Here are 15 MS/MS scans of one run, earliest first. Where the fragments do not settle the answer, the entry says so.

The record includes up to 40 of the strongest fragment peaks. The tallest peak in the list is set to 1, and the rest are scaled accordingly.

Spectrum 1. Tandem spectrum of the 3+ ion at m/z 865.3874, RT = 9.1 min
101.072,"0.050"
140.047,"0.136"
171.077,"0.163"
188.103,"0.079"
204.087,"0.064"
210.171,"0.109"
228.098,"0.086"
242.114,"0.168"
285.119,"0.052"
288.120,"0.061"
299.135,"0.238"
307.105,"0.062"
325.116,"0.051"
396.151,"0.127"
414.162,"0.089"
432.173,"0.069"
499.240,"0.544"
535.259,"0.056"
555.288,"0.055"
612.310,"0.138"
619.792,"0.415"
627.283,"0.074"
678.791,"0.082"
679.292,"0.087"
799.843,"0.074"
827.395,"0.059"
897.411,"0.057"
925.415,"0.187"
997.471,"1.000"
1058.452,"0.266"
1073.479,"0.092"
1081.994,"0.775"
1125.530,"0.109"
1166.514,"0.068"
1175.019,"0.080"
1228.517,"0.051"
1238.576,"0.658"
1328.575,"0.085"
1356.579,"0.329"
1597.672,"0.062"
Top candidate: GSTGEP[+15.9949]GNRGEP[+15.9949]GQP[+15.9949]GAP[+15.9949]GSQGPP[+15.9949]GP[+15.9949]R, doubtful; else GSTGEP[+15.9949]GNRGEP[+15.9949]GQP[+15.9949]GAP[+15.9949]GSQGP[+15.9949]P[+15.9949]GPR, doubtful
Peak identities for the leading candidate: 997.471 y10, 1081.994 y22²⁺, 1238.576 y13, 499.240 y10²⁺, 619.792 y13²⁺, 1356.579 b14, 1058.452 b11, 299.135 internal-P[+15.9949]GQ, 242.114 internal-QP[+15.9949], 171.077 internal-P[+15.9949]G, 612.310 y6, 1125.530 y12, 1073.479 y22-NH3²⁺, 414.162 b5-H2O, 679.292 b14²⁺ isotope, 228.098 b3-H2O, 1328.575 a14, 678.791 b14²⁺, 1175.019 y24²⁺, 627.283 internal-P[+15.9949]GNRGE, 432.173 b5, 1166.514 y24-NH3²⁺, 1597.672 b17, 288.120 internal-TGE, 827.395 y8, 555.288 y5, 285.119 b4-H2O, 1228.517 b13, 101.072 imm. Q

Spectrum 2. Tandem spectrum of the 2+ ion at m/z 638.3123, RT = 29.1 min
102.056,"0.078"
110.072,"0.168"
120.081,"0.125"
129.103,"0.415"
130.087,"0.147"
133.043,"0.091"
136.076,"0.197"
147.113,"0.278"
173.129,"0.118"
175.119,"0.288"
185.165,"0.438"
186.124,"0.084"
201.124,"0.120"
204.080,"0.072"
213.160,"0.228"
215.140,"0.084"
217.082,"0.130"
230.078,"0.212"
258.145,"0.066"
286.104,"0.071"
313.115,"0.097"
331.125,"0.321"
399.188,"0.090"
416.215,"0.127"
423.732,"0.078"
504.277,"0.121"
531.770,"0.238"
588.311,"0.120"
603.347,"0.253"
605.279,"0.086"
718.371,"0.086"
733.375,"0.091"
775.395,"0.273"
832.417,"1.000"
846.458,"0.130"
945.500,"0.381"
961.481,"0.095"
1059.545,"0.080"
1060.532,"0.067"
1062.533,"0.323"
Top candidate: TN[+0.9840]NLGGDVTVER, confident
Mods: deamidation on N2 | Cleavages seen: 8 of 11 | Source protein: Large ribosomal subunit protein eL22 (LOC116301760, A0A6P8IIW2)
Peak identities: 832.417 y8, 945.500 y9, 331.125 b3, 175.119 y1, 775.395 y7, 603.347 y5, 230.078 internal-N[+0.9840]N, 217.082 b2, 504.277 y4, 201.124 internal-VT, 173.129 internal-VT-CO, 313.115 b3-H2O, 718.371 y6, 1059.545 y10, 102.056 imm. E

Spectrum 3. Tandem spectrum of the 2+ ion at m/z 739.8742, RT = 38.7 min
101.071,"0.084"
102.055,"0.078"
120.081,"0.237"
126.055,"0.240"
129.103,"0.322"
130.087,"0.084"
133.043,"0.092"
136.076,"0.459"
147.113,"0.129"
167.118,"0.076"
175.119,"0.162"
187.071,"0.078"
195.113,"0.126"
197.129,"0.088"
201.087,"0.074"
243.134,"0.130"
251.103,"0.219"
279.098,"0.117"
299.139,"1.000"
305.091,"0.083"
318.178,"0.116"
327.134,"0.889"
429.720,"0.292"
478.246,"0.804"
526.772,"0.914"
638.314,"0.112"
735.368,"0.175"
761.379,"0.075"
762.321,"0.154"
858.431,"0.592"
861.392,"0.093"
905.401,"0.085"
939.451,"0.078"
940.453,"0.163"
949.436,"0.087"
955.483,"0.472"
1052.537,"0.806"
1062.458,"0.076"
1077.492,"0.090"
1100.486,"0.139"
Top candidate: YYVPPPGASLDGNK as its M+1 isotope, confident
Mods: none | Cleavages seen: 7 of 13 | Source protein: beta-N-acetylhexosaminidase (LOC116300345, A0A6P8IAC6)
Peak identities: 299.139 a2, 526.772 y11²⁺, 327.134 b2, 1052.537 y11, 478.246 y10²⁺, 858.431 y9, 955.483 y10, 136.076 imm. Y, 129.103 y1-H2O, 429.720 y9²⁺, 147.113 y1, 195.113 internal-PP, 318.178 y3, 197.129 internal-VP, 130.087 y1-NH3, 167.118 internal-PP-CO, 761.379 y8

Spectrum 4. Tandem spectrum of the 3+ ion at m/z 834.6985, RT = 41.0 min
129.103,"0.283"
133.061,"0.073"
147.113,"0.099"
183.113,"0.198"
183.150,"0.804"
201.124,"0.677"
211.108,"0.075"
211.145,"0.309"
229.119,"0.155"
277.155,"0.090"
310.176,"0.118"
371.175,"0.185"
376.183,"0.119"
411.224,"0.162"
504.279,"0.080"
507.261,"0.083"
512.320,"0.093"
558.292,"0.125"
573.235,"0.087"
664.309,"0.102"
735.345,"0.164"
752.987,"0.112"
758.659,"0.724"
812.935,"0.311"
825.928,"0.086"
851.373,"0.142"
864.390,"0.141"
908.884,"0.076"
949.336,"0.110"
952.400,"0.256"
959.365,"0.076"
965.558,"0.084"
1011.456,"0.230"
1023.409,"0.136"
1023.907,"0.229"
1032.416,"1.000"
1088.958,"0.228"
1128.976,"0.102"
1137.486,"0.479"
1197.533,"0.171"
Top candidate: EVPIC[+57.0215]SN[+0.9840]TC[+57.0215]DQWFEAC[+57.0215]KNDK, leaning; else EVPIC[+57.0215]SNTC[+57.0215]DQ[+0.9840]WFEAC[+57.0215]KNDK, doubtful
Source protein: Riboflavin-binding protein-like (LOC116308411, A0A6P8J4S3)
Peak identities for the leading candidate: 1032.416 y16²⁺, 183.150 internal-PI-CO, 201.124 a2, 1137.486 y18²⁺, 211.145 internal-PI, 129.103 y1-H2O, 952.400 y15²⁺, 1011.456 y8, 1023.907 y16-H2O²⁺ isotope, 1088.958 y17²⁺, 371.175 internal-PIC[+57.0215], 1197.533 y9, 735.345 y6, 229.119 b2, 864.390 y7, 1023.409 y16-H2O²⁺, 376.183 y3, 664.309 y5, 147.113 y1, 573.235 internal-PIC[+57.0215]SN[+0.9840], 504.279 y4, 908.884 y14²⁺, 211.108 b2-H2O

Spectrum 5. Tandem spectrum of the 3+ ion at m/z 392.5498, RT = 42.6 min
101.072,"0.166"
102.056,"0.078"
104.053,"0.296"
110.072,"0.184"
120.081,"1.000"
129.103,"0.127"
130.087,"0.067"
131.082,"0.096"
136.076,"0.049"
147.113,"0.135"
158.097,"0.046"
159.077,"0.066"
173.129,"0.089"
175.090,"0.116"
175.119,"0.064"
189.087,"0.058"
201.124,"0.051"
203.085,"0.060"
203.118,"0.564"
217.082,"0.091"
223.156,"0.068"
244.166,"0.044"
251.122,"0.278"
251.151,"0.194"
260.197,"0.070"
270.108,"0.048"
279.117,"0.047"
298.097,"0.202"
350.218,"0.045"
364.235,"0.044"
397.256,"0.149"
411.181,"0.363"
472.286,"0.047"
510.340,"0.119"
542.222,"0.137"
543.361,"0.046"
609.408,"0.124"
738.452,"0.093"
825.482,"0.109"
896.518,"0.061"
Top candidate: FMASEVLHLK as its M+1 isotope, confident
Mods: none | Cleavages seen: 8 of 9 | Source protein: UDP-N-acetylglucosamine diphosphorylase (LOC116307866, A0A6P8J369)
Peak identities: 120.081 imm. F, 104.053 imm. M, 251.122 a2, 251.151 internal-LH, 110.072 imm. H, 397.256 y3, 147.113 y1, 129.103 y1-H2O, 609.408 y5, 510.340 y4, 175.090 internal-MA-CO, 825.482 y7, 131.082 internal-AS-CO, 738.452 y6, 217.082 internal-SE, 102.056 imm. E, 260.197 y2, 223.156 internal-LH-CO, 130.087 y1-NH3, 159.077 internal-AS, 896.518 y8, 203.085 internal-MA, 189.087 internal-SE-CO, 279.117 b2, 350.218 internal-VLH, 364.235 internal-LHL

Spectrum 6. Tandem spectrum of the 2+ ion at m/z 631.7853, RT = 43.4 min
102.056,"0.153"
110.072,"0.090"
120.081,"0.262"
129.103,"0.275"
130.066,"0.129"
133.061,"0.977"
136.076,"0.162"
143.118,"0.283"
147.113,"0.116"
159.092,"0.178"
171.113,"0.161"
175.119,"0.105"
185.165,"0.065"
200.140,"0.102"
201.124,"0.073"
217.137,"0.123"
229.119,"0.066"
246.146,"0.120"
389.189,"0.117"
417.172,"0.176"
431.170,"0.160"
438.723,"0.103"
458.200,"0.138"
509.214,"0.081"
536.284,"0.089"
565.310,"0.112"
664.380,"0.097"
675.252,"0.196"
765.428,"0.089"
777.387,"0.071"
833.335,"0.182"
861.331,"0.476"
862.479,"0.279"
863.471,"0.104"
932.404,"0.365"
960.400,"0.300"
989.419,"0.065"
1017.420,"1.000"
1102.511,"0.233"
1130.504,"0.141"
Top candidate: DRADC[+57.0215]GWVGIN, confident
Mods: carbamidomethylation on C5 | Cleavages seen: 6 of 10 | Source protein: Integumentary mucin C.1-like (LOC116298803, A0A6P8IC48)
Peak identities: 1017.420 b9, 133.061 y1, 861.331 b7, 932.404 a8, 960.400 b8, 143.118 internal-GI-CO, 1102.511 a10, 675.252 b6, 833.335 a7, 159.092 imm. W, 171.113 internal-GI, 431.170 b7²⁺, 1130.504 b10, 458.200 b4, 246.146 y2, 509.214 b9²⁺, 229.119 y2-NH3, 989.419 a9

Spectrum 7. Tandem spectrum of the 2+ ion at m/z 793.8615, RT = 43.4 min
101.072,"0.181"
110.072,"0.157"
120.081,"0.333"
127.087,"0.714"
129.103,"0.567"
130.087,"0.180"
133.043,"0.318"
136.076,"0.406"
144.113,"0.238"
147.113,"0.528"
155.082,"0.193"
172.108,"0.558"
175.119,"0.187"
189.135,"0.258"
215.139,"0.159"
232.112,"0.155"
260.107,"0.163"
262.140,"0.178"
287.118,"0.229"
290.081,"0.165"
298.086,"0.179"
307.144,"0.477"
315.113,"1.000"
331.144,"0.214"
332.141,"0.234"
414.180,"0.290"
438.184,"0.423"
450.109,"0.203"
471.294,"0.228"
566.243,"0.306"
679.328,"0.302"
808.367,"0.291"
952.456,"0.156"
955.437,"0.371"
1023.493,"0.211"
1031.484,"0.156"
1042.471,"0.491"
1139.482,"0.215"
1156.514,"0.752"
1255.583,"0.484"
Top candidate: [+43.0058]-KC[+57.0215]VNSFELQMC[+57.0215]K, fairly confident
Mods: carbamylation on the N-terminus, carbamidomethylation on C2 and carbamidomethylation on C11 | Cleavages seen: 11 of 11 | Source protein: Mucin-5AC-like (LOC116293413, A0A6P8HLS4)
Peak identities: 315.113 b2-NH3, 1156.514 y9, 129.103 y1-H2O, 172.108 b1, 147.113 y1, 1042.471 y8, 1255.583 y10, 307.144 y2, 438.184 y3, 955.437 y7, 120.081 imm. F, 133.043 imm. C(cam), 566.243 y4, 679.328 y5, 808.367 y6, 414.180 b3-NH3, 144.113 a1, 332.141 b2, 1139.482 y9-NH3, 101.072 imm. Q, 130.087 y1-NH3, 260.107 internal-C[+57.0215]V, 232.112 internal-C[+57.0215]V-CO

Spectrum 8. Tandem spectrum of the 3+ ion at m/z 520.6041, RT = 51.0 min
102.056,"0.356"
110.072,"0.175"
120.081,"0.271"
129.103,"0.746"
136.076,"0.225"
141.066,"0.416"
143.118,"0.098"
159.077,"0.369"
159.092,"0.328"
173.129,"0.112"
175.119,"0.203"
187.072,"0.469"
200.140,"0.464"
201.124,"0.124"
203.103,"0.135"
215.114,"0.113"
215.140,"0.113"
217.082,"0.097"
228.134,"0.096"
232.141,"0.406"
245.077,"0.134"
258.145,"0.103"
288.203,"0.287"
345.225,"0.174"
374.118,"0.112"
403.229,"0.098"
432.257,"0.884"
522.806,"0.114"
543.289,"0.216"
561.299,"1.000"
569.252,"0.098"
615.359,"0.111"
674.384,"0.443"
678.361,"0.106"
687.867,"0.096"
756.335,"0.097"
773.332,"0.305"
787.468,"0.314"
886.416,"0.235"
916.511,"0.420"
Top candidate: unknown

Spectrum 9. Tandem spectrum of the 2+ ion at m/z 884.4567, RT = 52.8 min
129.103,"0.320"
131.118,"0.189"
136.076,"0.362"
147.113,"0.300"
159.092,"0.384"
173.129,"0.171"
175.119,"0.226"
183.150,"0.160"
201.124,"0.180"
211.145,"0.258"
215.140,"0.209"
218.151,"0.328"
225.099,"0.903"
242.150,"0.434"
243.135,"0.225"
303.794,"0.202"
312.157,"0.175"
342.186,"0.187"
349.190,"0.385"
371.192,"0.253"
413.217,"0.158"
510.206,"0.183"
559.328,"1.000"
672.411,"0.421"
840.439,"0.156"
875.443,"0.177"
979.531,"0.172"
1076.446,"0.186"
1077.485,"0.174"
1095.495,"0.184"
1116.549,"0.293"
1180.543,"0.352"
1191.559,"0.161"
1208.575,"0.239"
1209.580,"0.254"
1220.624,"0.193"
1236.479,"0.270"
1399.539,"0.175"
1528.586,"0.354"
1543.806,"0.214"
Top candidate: SHGNNWNATILPLMAK as its M+1 isotope, confident
Mods: none | Cleavages seen: 8 of 15
Peak identities: 559.328 y5, 225.099 b2, 672.411 y6, 349.190 y3, 159.092 imm. W, 218.151 y2, 129.103 y1-H2O, 147.113 y1, 211.145 internal-LP, 1209.580 b11 isotope, 1208.575 b11, 215.140 internal-TI, 342.186 internal-PLM, 1095.495 b10, 510.206 b5, 201.124 y2-NH3, 875.443 precursor-NH3²⁺, 1077.485 b10-H2O, 1191.559 b11-NH3, 183.150 internal-LP-CO, 840.439 y15²⁺

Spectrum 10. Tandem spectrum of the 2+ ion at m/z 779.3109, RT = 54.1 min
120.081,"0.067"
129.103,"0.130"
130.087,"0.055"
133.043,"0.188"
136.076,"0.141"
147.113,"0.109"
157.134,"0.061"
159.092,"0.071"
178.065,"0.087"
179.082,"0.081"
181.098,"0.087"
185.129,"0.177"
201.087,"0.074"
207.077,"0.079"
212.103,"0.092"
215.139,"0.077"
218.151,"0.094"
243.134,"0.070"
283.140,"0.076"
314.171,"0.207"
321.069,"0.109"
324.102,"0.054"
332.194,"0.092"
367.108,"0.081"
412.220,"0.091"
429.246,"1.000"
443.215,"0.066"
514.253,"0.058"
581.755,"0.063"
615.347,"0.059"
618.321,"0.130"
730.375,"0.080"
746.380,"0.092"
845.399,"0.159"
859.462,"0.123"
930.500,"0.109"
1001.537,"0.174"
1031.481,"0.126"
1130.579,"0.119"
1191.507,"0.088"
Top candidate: [+43.0058]-YC[+57.0215]C[+57.0215]WDDSVPNAK, fairly confident
Mods: carbamylation on the N-terminus, carbamidomethylation on C2 and carbamidomethylation on C3 | Cleavages seen: 10 of 11
Peak identities: 429.246 y4, 133.043 imm. C(cam), 845.399 y8, 136.076 imm. Y, 129.103 y1-H2O, 1031.481 y9, 147.113 y1, 321.069 internal-C[+57.0215]C[+57.0215], 218.151 y2, 212.103 internal-PN, 332.194 y3, 412.220 y4-NH3, 1191.507 y10, 179.082 a1, 367.108 b2, 730.375 y7, 207.077 b1, 283.140 internal-PNA, 159.092 imm. W, 615.347 y6, 130.087 y1-NH3

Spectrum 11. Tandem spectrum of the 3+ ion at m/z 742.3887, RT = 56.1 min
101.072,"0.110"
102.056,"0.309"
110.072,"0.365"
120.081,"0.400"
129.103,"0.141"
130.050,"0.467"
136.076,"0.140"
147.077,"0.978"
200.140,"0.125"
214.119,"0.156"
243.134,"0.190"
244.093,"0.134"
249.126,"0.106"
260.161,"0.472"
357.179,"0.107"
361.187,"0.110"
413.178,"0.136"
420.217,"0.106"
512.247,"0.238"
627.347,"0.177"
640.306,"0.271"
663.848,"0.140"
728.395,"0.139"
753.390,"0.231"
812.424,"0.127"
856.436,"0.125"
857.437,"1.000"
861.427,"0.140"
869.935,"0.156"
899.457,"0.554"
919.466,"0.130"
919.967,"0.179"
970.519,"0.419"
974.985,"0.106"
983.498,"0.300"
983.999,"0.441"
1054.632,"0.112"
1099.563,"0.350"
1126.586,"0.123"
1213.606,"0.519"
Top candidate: VRELETEIENISSTHVQLQ, confident
Mods: none | Cleavages seen: 12 of 18 | Source protein: Major antigen-like (LOC116302485, A0A6P8ILG1)
Peak identities: 857.437 b7, 147.077 y1, 899.457 y8, 1213.606 b10, 260.161 y2, 130.050 y1-NH3, 983.999 b17²⁺ isotope, 970.519 b8, 110.072 imm. H, 1099.563 b9, 102.056 imm. E, 983.498 b17²⁺, 243.134 y2-NH3, 919.967 b16²⁺ isotope, 627.347 b5, 869.935 b15²⁺, 663.848 b11²⁺, 861.427 b15-NH3²⁺, 728.395 b6, 413.178 internal-SSTH, 244.093 internal-EN, 919.466 b16²⁺, 812.424 y7, 1126.586 y10, 101.072 imm. Q, 357.179 internal-IEN, 974.985 b17-NH3²⁺, 420.217 b7-H2O²⁺

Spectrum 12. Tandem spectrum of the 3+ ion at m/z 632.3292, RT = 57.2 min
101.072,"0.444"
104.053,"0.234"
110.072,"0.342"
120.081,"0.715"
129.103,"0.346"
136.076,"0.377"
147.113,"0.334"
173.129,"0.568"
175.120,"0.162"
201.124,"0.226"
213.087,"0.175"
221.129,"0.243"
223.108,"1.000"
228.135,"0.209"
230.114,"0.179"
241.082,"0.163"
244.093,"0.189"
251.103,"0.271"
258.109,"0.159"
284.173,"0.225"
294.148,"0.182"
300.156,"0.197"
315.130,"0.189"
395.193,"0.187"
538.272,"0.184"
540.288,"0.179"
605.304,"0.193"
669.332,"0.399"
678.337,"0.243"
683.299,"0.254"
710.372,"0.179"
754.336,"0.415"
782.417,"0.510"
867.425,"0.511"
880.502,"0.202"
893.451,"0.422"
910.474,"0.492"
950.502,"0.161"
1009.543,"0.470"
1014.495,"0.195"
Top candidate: QESIQDALVQLEQQHK as its M+1 isotope, confident
Mods: none | Cleavages seen: 8 of 15 | Source protein: Microtubule-actin cross-linking factor 1-like (LOC116304392, A0A6P8IUX8)
Peak identities: 173.129 internal-SI-CO, 867.425 b8-H2O, 782.417 y6, 910.474 y7, 1009.543 y8, 101.072 a1, 893.451 y7-NH3, 754.336 b7-H2O, 669.332 y5, 129.103 y1-H2O, 110.072 imm. H, 147.113 y1, 683.299 b6-H2O, 201.124 internal-SI, 284.173 y2, 228.135 internal-VQ, 300.156 internal-DAL, 315.130 internal-QDA, 244.093 internal-QD, 540.288 y4, 230.114 a2, 710.372 y12-NH3²⁺, 241.082 b2-NH3, 258.109 b2

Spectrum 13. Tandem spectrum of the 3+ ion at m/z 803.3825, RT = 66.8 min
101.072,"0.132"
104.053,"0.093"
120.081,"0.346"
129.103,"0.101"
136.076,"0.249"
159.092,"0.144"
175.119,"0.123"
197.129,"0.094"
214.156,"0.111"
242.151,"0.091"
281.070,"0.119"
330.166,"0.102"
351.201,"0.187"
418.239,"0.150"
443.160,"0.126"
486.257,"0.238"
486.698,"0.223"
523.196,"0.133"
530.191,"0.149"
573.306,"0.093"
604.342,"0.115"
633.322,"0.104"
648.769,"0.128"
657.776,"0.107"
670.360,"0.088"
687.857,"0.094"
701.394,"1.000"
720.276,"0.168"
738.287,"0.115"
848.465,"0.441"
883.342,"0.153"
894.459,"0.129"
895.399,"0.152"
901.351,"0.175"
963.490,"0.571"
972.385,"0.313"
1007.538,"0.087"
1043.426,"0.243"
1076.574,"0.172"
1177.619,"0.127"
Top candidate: C[+39.9949]HLEGGTYAASTTLDFPSVGSVR, leaning
Peak identities: 701.394 y7, 963.490 y9, 848.465 y8, 120.081 imm. F, 972.385 b9, 136.076 imm. Y, 1043.426 b10, 486.698 b9²⁺, 351.201 y7²⁺, 901.351 b8, 1076.574 y10, 720.276 b7-H2O, 883.342 b8-H2O, 418.239 y4, 523.196 b4, 1177.619 y11, 175.119 y1, 281.070 b2, 604.342 y6, 738.287 b7, 657.776 b13-H2O²⁺, 330.166 internal-TLD

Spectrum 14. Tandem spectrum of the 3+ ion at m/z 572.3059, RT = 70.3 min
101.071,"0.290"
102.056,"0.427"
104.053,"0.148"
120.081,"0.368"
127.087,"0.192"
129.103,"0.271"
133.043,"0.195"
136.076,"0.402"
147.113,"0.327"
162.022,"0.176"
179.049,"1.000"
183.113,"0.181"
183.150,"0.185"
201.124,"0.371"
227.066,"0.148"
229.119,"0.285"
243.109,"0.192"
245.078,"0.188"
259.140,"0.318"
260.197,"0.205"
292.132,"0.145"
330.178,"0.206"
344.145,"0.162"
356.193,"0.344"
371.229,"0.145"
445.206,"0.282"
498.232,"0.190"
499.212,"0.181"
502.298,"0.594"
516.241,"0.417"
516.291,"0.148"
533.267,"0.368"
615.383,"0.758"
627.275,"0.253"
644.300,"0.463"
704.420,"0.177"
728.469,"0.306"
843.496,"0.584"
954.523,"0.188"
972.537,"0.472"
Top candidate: [+43.0058]-SKADAQVEDLLNQLK, fairly confident
Mods: carbamylation on the N-terminus | Cleavages seen: 12 of 14 | Source protein: Major antigen-like (LOC116302485, A0A6P8ILG1)
Peak identities: 615.383 y5, 502.298 y4, 843.496 y7, 972.537 y8, 644.300 b6, 102.056 imm. E, 516.241 b5, 201.124 internal-VE-CO, 356.193 internal-LNQ, 147.113 y1, 259.140 b2, 728.469 y6, 101.071 imm. Q, 229.119 internal-VE, 445.206 b4, 129.103 y1-H2O, 627.275 b6-NH3, 330.178 b3, 260.197 y2, 243.109 internal-NQ, 498.232 b5-H2O, 954.523 y8-H2O, 245.078 internal-ED, 499.212 b5-NH3, 344.145 internal-VED, 227.066 internal-ED-H2O, 371.229 y3-NH3

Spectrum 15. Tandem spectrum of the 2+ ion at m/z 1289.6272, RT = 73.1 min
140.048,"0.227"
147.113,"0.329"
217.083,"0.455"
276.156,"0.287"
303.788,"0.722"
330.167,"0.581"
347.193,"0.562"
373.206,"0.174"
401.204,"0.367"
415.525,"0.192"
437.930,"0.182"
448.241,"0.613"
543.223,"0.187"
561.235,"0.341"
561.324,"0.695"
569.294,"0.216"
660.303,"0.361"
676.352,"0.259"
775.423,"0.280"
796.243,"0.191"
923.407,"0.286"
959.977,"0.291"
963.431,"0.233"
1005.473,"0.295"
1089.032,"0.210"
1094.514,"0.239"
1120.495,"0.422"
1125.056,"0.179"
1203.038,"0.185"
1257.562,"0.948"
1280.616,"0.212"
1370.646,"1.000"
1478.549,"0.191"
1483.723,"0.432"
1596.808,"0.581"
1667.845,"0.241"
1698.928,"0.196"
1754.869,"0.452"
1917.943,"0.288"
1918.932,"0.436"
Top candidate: SELAC[+57.0215]VYSALILHDDDVDITAEK as its M+1 isotope, confident
Mods: carbamidomethylation on C5 | Cleavages seen: 20 of 22 | Source protein: Large ribosomal subunit protein P1 (LOC116286508, A0A6P8H8Z8)
Peak identities: 1370.646 y12, 1257.562 y11, 561.324 y5, 448.241 y4, 330.167 b3, 1596.808 y14, 347.193 y3, 217.083 b2, 1754.869 y16, 1918.932 y17 isotope, 1483.723 y13, 1120.495 y10, 401.204 b4, 660.303 b6, 561.235 b5, 147.113 y1, 1005.473 y9, 1917.943 y17, 276.156 y2, 775.423 y7, 676.352 y6, 1667.845 y15, 1094.514 b10, 963.431 b9-H2O, 1280.616 precursor-NH3²⁺, 1089.032 y19²⁺, 543.223 b5-H2O, 373.206 a4

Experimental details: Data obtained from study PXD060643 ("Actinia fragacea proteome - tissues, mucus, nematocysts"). Material from Actinia fragacea was analysed. Sample conditions: extract: SDT buffer protein extract, trypsin digest. Digested with trypsin. The fragmentation method was HCD, and the measurements were made on Q Exactive HF.